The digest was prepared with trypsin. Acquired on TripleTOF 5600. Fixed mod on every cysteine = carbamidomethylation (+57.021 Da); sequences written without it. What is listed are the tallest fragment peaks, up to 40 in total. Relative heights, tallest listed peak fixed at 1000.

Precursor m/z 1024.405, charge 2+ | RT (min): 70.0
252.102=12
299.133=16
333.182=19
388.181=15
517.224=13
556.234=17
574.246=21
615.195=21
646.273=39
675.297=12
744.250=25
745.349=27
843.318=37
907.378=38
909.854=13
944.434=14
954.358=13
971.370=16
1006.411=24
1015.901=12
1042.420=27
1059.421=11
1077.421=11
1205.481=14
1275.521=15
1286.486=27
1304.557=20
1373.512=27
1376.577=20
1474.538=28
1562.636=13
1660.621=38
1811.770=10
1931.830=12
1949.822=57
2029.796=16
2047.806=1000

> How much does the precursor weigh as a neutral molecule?
A neutral mass of 2046.795 Da follows from (m/z − 1.00728) × 2.

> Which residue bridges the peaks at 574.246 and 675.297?
Gap: 101.051 | Match: threonine (T) | Residue mass: 101.048

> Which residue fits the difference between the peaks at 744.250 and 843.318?
Gap of 99.068 observed, consistent with residue mass 99.068 for valine (V).

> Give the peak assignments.
333.182 y3 +GEK
615.195 y5 +S(ph)D
744.250 y6 +E
843.318 y7 +V
971.370 y8 +Q
1042.420 y9 +A
1286.486 y11 +DE
1373.512 y12 +S
1474.538 y13 +T
1660.621 y15 +GE
909.854 y17++ +SA
388.181 b5
574.246 b7 +GE
675.297 b8 +T
1006.411 b11 +SDE
1077.421 b12 +A
1205.481 b13 +Q
1304.557 b14 +V
517.224 y5-H3PO4
646.273 y6-H3PO4
745.349 y7-H3PO4
954.358 y8-NH3
944.434 y9-H3PO4
1275.521 y12-H3PO4
1376.577 y13-H3PO4
1562.636 y15-H3PO4
299.133 b4-H2O
556.234 b7-H2O
1059.421 b12-H2O
1015.901 parent-NH3++
2047.806 parent

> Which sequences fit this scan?
SAASAGETSDEAQVES(ph)DGEK (firm)

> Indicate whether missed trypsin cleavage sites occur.
Zero.

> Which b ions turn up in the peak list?
b5, b7, b8, b11, b12, b13 and b14.

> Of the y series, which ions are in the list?
y3, y5, y6, y7, y8, y9, y11, y12, y13, y15 and y17.